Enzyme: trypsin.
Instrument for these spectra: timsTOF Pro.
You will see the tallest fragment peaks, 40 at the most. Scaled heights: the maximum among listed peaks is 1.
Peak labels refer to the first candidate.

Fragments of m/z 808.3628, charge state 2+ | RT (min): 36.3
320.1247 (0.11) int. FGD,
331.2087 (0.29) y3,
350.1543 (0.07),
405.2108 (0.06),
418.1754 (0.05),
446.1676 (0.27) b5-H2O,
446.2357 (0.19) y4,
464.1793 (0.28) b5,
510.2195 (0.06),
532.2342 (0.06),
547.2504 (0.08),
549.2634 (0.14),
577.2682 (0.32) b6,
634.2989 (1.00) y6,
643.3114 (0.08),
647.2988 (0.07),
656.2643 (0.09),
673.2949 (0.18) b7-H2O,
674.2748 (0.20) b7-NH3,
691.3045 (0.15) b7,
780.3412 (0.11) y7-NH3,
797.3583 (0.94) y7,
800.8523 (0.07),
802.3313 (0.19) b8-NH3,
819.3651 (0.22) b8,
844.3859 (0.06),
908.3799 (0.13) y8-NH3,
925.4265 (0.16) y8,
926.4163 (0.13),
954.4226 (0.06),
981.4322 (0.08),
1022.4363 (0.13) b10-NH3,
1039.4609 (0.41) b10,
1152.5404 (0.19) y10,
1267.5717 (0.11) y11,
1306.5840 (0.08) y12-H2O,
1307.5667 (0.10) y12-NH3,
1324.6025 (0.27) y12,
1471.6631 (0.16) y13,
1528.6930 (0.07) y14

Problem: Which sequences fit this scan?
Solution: SGFGDLNQYGMDGVR
Reliability: 99%

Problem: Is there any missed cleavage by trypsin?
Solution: None were missed.

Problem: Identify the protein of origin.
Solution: methylmalonate-semialdehyde dehydrogenase (CoA acylating) (iolA, A0A0H3C960), residues 457 to 471.